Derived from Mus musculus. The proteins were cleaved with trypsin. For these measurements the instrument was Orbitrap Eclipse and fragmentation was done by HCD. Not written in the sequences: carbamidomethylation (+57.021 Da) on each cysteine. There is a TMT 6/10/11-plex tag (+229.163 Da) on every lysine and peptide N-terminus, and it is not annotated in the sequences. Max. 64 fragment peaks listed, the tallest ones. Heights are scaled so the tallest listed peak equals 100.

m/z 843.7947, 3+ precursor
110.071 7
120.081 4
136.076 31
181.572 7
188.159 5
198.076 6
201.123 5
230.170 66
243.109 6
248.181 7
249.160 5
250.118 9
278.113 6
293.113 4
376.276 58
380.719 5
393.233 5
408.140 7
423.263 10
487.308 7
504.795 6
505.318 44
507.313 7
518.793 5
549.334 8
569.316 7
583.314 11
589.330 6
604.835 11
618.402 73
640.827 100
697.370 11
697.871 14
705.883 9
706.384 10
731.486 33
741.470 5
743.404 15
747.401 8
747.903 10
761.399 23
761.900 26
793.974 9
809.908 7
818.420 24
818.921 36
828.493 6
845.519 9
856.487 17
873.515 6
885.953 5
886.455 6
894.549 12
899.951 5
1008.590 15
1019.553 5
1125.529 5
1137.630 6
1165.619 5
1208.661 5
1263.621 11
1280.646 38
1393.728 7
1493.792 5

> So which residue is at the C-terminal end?
Lysine (K).

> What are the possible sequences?
1. YRGPGIYEDLQNYILEK: 99%

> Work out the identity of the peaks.
y1 376.276, y2 505.318, y3 618.402, y4 731.486, y5 894.549, y6 1008.590, y6²⁺ 504.795, y10 1493.792, y10²⁺ 747.401, b1 393.233, b2 549.334, b5²⁺ 380.719, b6 873.515, b7²⁺ 518.793, b8 1165.619, b8²⁺ 583.314, b9 1280.646, b9²⁺ 640.827, b10 1393.728, b10²⁺ 697.370, b11²⁺ 761.399, b12²⁺ 818.420, b13²⁺ 899.951, y2-H2O 487.308, b3-NH3 589.330, b5-NH3 743.404, b6-NH3 856.487, b7-NH3 1019.553, b9-NH3 1263.621, b12-NH3²⁺ 809.908, a6 845.519, a8 1137.630, internal QN 243.109, internal NY-CO 250.118, internal NY 278.113, internal YE 293.113, internal YED 408.140, immonium Y 136.076, whole tag 230.170, b10²⁺ iso1 697.871, y10²⁺ iso1 747.903, b11²⁺ iso1 761.900, b12²⁺ iso1 818.921